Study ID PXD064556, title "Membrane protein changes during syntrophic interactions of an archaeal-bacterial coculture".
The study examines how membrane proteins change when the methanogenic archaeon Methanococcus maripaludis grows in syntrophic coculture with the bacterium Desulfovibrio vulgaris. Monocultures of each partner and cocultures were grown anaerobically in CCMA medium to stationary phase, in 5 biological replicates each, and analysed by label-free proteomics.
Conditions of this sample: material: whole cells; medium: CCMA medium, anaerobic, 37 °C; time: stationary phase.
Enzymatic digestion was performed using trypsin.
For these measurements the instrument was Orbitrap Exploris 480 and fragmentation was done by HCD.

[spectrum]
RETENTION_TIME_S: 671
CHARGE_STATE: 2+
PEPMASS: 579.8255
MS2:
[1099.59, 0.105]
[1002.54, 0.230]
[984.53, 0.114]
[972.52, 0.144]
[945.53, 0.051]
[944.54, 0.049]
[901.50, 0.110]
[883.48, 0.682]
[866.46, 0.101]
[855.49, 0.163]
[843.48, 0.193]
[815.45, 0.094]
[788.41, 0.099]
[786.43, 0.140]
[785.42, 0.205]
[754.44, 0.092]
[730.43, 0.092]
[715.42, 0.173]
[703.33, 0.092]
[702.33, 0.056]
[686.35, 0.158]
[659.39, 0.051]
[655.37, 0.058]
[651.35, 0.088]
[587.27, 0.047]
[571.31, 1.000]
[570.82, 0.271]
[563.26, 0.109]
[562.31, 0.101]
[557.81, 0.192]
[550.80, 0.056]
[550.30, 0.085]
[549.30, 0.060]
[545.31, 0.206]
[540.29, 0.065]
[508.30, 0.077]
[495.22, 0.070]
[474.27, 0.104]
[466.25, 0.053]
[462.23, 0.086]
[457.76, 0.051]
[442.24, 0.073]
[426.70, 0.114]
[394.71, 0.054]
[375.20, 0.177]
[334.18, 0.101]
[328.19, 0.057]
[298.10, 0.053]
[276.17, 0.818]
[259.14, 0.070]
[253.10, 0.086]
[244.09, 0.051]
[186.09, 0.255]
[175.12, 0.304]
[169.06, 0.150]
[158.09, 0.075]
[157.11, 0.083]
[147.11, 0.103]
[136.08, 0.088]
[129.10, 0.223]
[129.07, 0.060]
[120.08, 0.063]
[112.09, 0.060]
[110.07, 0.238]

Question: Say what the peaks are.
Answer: 175.12 y1+; 276.17 y2+; 651.35 y5+; 788.41 y6+; 394.71 y6++; 901.50 y7+; 1002.54 y8+; 508.30 b4+; 655.37 b5+; 328.19 b5++; 754.44 b6+; 883.48 b7+; 442.24 b7++; 984.53 b8+; 157.11 y1-H2O+; 158.09 y1-NH3+; 259.14 y2-NH3+; 866.46 b7-NH3+; 855.49 a7+; 570.82 prec-H2O++; 571.31 prec-NH3++; 110.07 imm(H); 112.09 imm(R-NH3); 120.08 imm(F)

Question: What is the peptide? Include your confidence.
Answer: RTIHFVETR
Certainty: high, 99%

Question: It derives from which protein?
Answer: Rubredoxin-oxygen oxidoreductase (roO, Q726B7, Nitratidesulfovibrio vulgaris), residues 135 to 143.

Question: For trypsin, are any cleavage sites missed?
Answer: Number missed: 1, directly after R1.